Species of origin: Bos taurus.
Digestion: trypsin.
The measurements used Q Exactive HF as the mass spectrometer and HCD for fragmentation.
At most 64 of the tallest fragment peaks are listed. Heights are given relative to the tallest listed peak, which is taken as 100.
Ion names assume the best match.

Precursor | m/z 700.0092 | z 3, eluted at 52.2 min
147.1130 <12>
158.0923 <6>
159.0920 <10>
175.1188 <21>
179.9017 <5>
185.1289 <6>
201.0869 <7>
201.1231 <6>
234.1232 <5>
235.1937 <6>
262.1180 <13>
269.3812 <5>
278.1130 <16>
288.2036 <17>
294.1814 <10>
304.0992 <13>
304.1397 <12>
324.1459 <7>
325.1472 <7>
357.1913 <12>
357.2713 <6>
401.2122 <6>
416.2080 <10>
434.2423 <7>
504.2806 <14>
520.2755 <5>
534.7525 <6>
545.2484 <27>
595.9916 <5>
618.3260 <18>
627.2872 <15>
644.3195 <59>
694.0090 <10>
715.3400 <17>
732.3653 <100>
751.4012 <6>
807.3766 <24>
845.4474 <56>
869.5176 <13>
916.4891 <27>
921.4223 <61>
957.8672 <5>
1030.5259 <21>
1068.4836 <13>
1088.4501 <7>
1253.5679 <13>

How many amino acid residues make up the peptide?
17 residues long.

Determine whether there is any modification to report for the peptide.
No, there is none to report.

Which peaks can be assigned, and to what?
y1-NH3+ (158.0923) | y1+ (175.1188) | internal AI (185.1289) | internal NF-CO (234.1232) | internal NF (262.1180) | internal YN (278.1130) | y2+ (288.2036) | b3+ (416.2080) | y4+ (504.2806) | b8++ (534.7525) | b4+ (545.2484) | y5+ (618.3260) | b10++ (627.2872) | b5+ (644.3195) | prec-H2O+++ (694.0090) | y6-NH3+ (715.3400) | y6+ (732.3653) | b6+ (807.3766) | y7+ (845.4474) | y8+ (916.4891) | b7+ (921.4223) | y9+ (1030.5259) | b8+ (1068.4836) | b10+ (1253.5679)

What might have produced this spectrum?
#1 RMQEVYNFNAINNSEIR (prob. 0.99)

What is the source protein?
Leukotriene A-4 hydrolase (LTA4H, Q3SZH7), residues 520 to 536.